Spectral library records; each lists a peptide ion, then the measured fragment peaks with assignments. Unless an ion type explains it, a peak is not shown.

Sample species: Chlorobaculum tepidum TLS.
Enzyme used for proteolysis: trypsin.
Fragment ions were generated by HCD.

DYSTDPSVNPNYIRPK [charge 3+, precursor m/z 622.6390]
#1 185.092/118 PS internal
#2 187.108/18 SV internal
#3 189.087/17 ST internal
#4 212.103/48 NP internal
#5 213.087/17 DP internal
#6 214.119/23 VN internal
#7 244.166/60 y2
#8 251.103/999 a2
#9 266.150/90 PSV-18 internal
#10 279.098/141 b2
#11 282.109/70 DPS-18 internal
#12 284.161/38 PSV internal
#13 286.104/51 STD-18 internal
#14 300.119/49 DPS internal
#15 304.114/25 STD internal
#16 348.120/40 b3-18
#17 366.129/29 b3
#18 375.167/34 PNY internal
#19 398.204/110 PSVN internal
#20 399.186/21 DPSV internal
#21 400.268/51 y3
#22 444.258/75 y7^2+
#23 513.351/70 y4
#24 564.194/23 b5-18
#25 594.331/22 y10^2+
#26 634.344/30 y11-17^2+
#27 642.857/116 y11^2+
#28 644.352/43 PNYIR internal
#29 676.414/93 y5
#30 691.859/14 y12-17^2+
#31 773.430/37 y6-17
#32 790.456/90 y6
#33 870.483/53 y7-17
#34 887.509/671 y7
#35 984.526/64 y8-17
#36 1001.552/360 y8
#37 1083.595/16 y9-17
#38 1100.621/99 y9
#39 1170.619/16 y10-17
#40 1187.653/95 y10
#41 1267.675/24 y11-17
#42 1284.704/75 y11
Match confidence: 0.99

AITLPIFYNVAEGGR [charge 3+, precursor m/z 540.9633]
#1 183.149/383 LP-28 internal
#2 185.128/231 b2
#3 211.144/346 LP internal
#4 268.166/302 b3-18
#5 278.113/99 YN internal
#6 286.176/259 b3
#7 289.161/341 y3
#8 381.249/88 b4-18
#9 418.205/351 y4
#10 489.242/999 y5
#11 588.309/289 y6
#12 611.815/91 y11^2+
#13 702.354/266 y7
#14 756.470/95 b7
#15 865.419/278 y8
#16 1012.485/474 y9
#17 1222.614/113 y11
Match confidence: 0.99

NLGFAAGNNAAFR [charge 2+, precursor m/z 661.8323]
#1 200.140/642 a2
#2 211.108/115 b2-17
#3 228.135/718 b2
#4 276.135/87 GFA internal
#5 285.156/285 b3
#6 410.703/235 y8^2+
#7 464.263/102 y4
#8 556.293/269 b6-18
#9 692.349/84 y6
#10 749.372/551 y7
#11 803.376/83 y8-17
#12 820.408/700 y8
#13 891.447/809 y9
#14 1038.516/275 y10
#15 1095.538/999 y11
Match confidence: 0.99

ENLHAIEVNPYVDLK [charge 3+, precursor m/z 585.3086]
#1 201.123/62 EV-28 internal
#2 209.104/35 HA internal
#3 211.108/44 EV-18 internal
#4 214.119/66 VN internal
#5 215.139/64 IE-28 internal
#6 226.081/41 b2-18
#7 229.118/55 EV internal
#8 233.128/180 PY-28 internal
#9 242.187/44 y2-18
#10 243.134/46 IE internal
#11 244.093/62 b2
#12 260.197/497 y2
#13 261.124/184 PY internal
#14 263.139/36 YV internal
#15 322.189/46 LHA internal
#16 357.214/33 y3-18
#17 360.193/104 PYV internal
#18 367.708/207 y6^2+
#19 375.166/38 NPY internal
#20 375.224/172 y3
#21 378.166/89 YVD internal
#22 404.204/44 b7^2+
#23 451.230/63 HAIE internal
#24 466.240/73 a4
#25 474.293/213 y4
#26 475.219/439 PYVD internal
#27 494.236/214 b4
#28 537.279/82 a5
#29 547.263/237 b5-18
#30 565.273/436 b5
#31 588.303/110 PYVDL internal
#32 637.356/206 y5
#33 650.362/46 a6
#34 660.348/202 b6-18
#35 678.357/265 b6
#36 716.397/37 y6-18
#37 734.409/999 y6
#38 789.390/274 b7-18
#39 807.400/645 b7
#40 848.449/144 y7
#41 888.459/75 b8-18
#42 906.468/209 b8
#43 1003.489/47 b9-17
#44 1020.513/114 b9
Match confidence: 0.99